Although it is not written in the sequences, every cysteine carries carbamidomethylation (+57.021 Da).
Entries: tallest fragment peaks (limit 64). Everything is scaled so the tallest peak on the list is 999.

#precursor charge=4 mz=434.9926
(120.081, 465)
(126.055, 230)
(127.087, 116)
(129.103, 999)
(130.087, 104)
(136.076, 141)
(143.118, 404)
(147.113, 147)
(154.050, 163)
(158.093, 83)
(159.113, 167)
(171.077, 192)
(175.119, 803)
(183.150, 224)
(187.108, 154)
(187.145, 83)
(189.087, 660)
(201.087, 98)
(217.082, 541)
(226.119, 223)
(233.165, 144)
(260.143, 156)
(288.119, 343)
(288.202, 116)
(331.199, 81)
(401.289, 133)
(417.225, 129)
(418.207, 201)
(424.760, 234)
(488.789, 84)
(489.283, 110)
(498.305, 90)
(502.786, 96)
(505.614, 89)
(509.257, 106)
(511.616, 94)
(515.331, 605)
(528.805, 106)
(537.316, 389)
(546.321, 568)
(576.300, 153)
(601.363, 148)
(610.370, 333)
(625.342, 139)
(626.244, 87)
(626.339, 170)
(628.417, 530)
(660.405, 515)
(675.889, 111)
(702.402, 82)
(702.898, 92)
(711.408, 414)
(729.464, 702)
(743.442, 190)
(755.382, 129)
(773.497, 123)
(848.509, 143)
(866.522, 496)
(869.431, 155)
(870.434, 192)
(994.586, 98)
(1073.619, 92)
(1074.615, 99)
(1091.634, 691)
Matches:
* VSEAMKPQHTLNLLR, probability 0.99
Modifications: none
Molecular formula: C75H129N23O22S
Calculated monoisotopic mass: 1735.9403 Da
Precursor error: +0.6 ppm
Intensity explained: 61%
Source protein: Exo-1,4-beta glucosidase (PBR_0352, D8DY03)
Protein's organism: Segatella baroniae
Order not fixed by the main ion series: V1-S2
Labelled peaks:
* 175.119 = y1+
* 729.464 = y6+
* 1091.634 = y9+
* 189.087 = internal SE-CO
* 515.331 = y4+
* 546.321 = y9++
* 217.082 = internal SE
* 628.417 = y5+
* 866.522 = y7+
* 711.408 = y12++
* 537.316 = y9-H2O++
* 288.119 = internal SEA
* 610.370 = y10++
* 424.760 = y7-H2O++
* 226.119 = internal PQ
* 159.113 = a2+
* 260.143 = internal MK
* 187.108 = b2+
* 601.363 = y10-H2O++
* 848.509 = y7-H2O+
* 401.289 = y3+
* 288.202 = y2+
* 675.889 = y11++
* 489.283 = y8-NH3++
* 1074.615 = y9-NH3+
* 201.087 = internal EA
* 994.586 = y8+
* 702.898 = y12-NH3++
* 1073.619 = y9-H2O+
* 498.305 = y4-NH3+
* 488.789 = y8-H2O++
* 158.093 = y1-NH3+
* 702.402 = y12-H2O++

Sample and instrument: Sample: Segatella baroniae B14. The digestion used trypsin. Mass spectrometer: Q Exactive HF. Fragmentation method: HCD.